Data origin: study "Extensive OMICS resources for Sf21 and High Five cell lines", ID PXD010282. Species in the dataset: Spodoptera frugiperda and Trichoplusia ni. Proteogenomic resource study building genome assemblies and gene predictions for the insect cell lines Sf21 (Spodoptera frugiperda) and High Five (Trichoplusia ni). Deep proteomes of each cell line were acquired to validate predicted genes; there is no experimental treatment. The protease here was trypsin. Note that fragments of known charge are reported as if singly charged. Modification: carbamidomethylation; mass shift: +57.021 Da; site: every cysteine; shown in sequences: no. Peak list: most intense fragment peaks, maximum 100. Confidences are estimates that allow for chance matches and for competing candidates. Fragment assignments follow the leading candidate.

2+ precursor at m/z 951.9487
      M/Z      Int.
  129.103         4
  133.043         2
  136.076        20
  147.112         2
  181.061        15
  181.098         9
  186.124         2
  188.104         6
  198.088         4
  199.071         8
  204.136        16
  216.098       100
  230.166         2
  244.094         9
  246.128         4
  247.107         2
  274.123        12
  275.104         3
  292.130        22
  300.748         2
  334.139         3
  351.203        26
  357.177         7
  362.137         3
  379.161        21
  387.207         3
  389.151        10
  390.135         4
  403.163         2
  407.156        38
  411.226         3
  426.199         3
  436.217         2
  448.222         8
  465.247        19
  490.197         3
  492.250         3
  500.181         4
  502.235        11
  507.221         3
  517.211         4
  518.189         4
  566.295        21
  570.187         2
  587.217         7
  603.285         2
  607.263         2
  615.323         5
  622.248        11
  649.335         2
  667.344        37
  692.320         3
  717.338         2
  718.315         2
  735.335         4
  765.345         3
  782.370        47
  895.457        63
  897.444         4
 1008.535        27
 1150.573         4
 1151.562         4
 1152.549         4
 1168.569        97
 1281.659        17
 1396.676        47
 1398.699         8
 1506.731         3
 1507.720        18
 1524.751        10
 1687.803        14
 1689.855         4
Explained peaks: b2 216.098, y10 1168.569, y8 895.457, y7 782.370, y12 1396.676, int. YQD 407.156, y6 667.344, y9 1008.535, y3 351.203, int. QY 292.130, y5 566.295, b3 379.161, imm Y 136.076, y4 465.247, y13-NH3 1507.720, y11 1281.659, y2 204.136, y14 1687.803, int. IC 274.123, int. DICI 502.235, b5 622.248, int. DIC 389.151, y13 1524.751, int. QD 244.094, b2-NH3 199.071, int. QDI 357.177, a2 188.104, int. QDIC 517.211, b2-H2O 198.088, y1-H2O 129.103, b6 735.335, int. IC-CO 246.128, y10-H2O 1150.573, int. ICI 387.207, b3-NH3 362.137, b4-NH3 490.197, y7-NH3 765.345, y13-H2O 1506.731, b4 507.221, b6-NH3 718.315, imm C(cam) 133.043, y6-H2O 649.335, y1 147.112, y2-H2O 186.124
Top candidate: SQYQDICILDTTNFGK, 0.99
PTMs: only the fixed ones; Calculated monoisotopic mass: 1901.8829 Da; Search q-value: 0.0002